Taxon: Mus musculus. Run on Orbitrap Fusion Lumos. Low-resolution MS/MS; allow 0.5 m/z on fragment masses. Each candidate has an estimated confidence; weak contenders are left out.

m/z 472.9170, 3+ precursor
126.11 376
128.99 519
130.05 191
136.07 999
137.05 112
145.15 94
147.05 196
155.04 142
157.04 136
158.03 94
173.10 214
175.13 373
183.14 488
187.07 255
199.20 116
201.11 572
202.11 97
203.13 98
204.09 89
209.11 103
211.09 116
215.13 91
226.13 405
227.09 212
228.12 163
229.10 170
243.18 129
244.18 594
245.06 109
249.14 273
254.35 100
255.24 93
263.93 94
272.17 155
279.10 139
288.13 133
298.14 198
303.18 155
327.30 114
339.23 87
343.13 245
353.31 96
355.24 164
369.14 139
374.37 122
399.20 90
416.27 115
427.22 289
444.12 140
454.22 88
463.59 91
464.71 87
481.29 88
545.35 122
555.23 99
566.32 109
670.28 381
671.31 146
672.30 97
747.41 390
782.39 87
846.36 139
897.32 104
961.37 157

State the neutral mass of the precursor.
Neutral mass = 3 × (m/z − 1.00728) = 1415.729 Da.

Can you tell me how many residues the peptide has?
12 residues.

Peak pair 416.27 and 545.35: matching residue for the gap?
For a gap of 129.08, the match is glutamate (E), with residue mass 129.04.

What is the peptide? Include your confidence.
1. EVGK[+42.0106]DVSDEKLR (confidence 98%)

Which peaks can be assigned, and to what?
175.13  y1+
201.11  a2+
211.09  b2-H2O+
229.10  b2+
288.13  y2+
374.37  y6++
416.27  y3+
481.29  y8++
545.35  y4+
566.32  y9++
670.28  b6+
671.31  b6+ isotope
747.41  y6+
846.36  y7+

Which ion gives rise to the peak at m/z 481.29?
The peak at m/z 481.29 comes from y8++, that is, the last 8 residues (DVSDEKLR), charge 2+.

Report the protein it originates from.
Citrate synthase, mitochondrial (Cs, Q9CZU6), residues 318 to 329.

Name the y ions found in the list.
y1, y2, y3, y4, y6, y7, y8 and y9.

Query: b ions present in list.
b2 and b6.